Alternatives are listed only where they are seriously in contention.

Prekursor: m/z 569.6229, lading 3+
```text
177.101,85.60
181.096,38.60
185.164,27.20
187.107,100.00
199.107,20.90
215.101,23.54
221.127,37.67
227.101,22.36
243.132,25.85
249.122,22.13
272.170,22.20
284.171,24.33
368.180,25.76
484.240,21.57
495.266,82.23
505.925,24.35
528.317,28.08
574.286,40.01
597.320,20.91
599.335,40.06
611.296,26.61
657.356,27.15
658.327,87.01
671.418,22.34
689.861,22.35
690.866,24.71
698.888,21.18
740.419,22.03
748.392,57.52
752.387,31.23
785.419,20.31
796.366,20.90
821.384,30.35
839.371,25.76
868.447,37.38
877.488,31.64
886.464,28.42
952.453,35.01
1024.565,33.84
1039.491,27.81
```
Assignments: 284.171 -> y2, 495.266 -> y4, 658.327 -> y5, 821.384 -> y6, 528.317 -> b4, 657.356 -> b5, 785.419 -> b6, 886.464 -> b7, 868.447 -> b7-H2O, 177.101 -> a1
Proposed peptide: (cam)-FPLIEQTYYPNHK
Reliability: 0.75

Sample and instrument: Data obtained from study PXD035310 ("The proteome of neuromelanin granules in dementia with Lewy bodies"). Sample source (organism): Homo sapiens. Proteins were digested with trypsin. Spectra were acquired by HCD fragmentation; the instrument was Orbitrap Fusion Lumos.